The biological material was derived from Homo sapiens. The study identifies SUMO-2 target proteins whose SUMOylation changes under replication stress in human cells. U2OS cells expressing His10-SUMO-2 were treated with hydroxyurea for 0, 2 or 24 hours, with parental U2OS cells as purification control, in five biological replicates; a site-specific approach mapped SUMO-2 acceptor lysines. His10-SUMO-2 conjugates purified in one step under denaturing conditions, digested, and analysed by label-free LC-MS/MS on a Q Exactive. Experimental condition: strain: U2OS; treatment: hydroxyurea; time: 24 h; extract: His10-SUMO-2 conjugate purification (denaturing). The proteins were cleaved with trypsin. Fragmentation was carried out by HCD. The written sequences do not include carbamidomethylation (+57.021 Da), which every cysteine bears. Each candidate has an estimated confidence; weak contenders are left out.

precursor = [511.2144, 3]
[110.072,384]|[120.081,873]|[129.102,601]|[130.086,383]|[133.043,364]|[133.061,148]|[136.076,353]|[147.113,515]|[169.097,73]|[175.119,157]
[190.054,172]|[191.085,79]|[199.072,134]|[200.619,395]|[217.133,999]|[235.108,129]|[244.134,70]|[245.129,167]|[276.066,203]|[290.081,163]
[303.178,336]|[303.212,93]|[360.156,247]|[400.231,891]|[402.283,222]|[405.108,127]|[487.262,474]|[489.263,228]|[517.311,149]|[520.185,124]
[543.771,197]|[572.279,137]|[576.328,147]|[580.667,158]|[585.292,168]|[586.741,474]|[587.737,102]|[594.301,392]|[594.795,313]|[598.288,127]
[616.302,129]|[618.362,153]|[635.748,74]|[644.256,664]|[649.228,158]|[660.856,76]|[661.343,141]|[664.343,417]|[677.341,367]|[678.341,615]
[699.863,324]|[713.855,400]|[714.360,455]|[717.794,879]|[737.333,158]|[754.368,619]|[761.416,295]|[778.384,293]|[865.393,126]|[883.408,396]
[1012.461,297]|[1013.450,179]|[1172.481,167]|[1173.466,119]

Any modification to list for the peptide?
The answer is no.

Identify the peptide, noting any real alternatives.
PFDCEECGRSFK [0.99]

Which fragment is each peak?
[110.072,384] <n/a>|[120.081,873] <imm(F)>|[129.102,601] <y1-18>|[130.086,383] <y1-17>|[133.043,364] <imm(C(cam))>|[133.061,148] <n/a>|[136.076,353] <n/a>|[147.113,515] <y1>|[169.097,73] <n/a>|[175.119,157] <n/a>
[190.054,172] <n/a>|[191.085,79] <n/a>|[199.072,134] <n/a>|[200.619,395] <n/a>|[217.133,999] <a2>|[235.108,129] <n/a>|[244.134,70] <n/a>|[245.129,167] <b2>|[276.066,203] <n/a>|[290.081,163] <n/a>
[303.178,336] <n/a>|[303.212,93] <n/a>|[360.156,247] <b3>|[400.231,891] <n/a>|[402.283,222] <n/a>|[405.108,127] <DCE internal>|[487.262,474] <n/a>|[489.263,228] <n/a>|[517.311,149] <n/a>|[520.185,124] <b4>
[543.771,197] <n/a>|[572.279,137] <n/a>|[576.328,147] <y5-18>|[580.667,158] <n/a>|[585.292,168] <n/a>|[586.741,474] <y9^2+>|[587.737,102] <n/a>|[594.301,392] <n/a>|[594.795,313] <n/a>|[598.288,127] <n/a>
[616.302,129] <n/a>|[618.362,153] <n/a>|[635.748,74] <y10-17^2+>|[644.256,664] <y10^2+>|[649.228,158] <b5>|[660.856,76] <n/a>|[661.343,141] <n/a>|[664.343,417] <n/a>|[677.341,367] <n/a>|[678.341,615] <n/a>
[699.863,324] <n/a>|[713.855,400] <n/a>|[714.360,455] <n/a>|[717.794,879] <y11^2+>|[737.333,158] <y6-17>|[754.368,619] <y6>|[761.416,295] <n/a>|[778.384,293] <n/a>|[865.393,126] <y7-18>|[883.408,396] <y7>
[1012.461,297] <y8>|[1013.450,179] <n/a>|[1172.481,167] <y9>|[1173.466,119] <n/a>

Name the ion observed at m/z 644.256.
m/z 644.256, ion y10^2+, the last 10 residues (DCEECGRSFK), charge 2+.

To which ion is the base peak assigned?
At m/z 217.133: a2, corresponding to the first 2 residues (PF), charge 1+, minus CO.